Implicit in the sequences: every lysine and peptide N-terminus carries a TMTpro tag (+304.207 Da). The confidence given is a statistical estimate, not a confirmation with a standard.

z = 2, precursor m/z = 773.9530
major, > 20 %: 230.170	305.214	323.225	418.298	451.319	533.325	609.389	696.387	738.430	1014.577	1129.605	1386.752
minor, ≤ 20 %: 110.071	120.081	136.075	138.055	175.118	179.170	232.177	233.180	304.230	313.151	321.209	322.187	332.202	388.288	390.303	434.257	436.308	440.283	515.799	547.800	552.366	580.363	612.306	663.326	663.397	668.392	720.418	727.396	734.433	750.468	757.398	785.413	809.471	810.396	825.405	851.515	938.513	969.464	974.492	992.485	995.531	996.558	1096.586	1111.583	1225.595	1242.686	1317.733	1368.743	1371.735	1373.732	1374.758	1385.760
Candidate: LN[Deamidated]YIEGTK - 99%
Chemical formula: C58[13C]14H117N11[15N]4O21
Intensity explained: 63%
Backbone bonds with an ion: 7 of 7
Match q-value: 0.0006
Protein: Cytosolic non-specific dipeptidase (Cndp2, Q9D1A2)
Labelled peaks: imm(Y) at 136.075, cleaved tag at 305.214, a1 at 390.303, b1 at 418.298, y1 at 451.319, b2 at 533.325, y2 at 552.366, y3 at 609.389, a3 at 668.392, b3 at 696.387, y4-H2O at 720.418, y4 at 738.430, b4 at 809.471, y5 at 851.515, b5 at 938.513, b6 at 995.531, y6-H2O at 996.558, y6 at 1014.577, b7 at 1096.586, y7 at 1129.605

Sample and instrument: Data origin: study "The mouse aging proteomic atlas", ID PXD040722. Sample source (organism): Mus musculus. The digest was prepared with trypsin. Instrument | Orbitrap Fusion Lumos.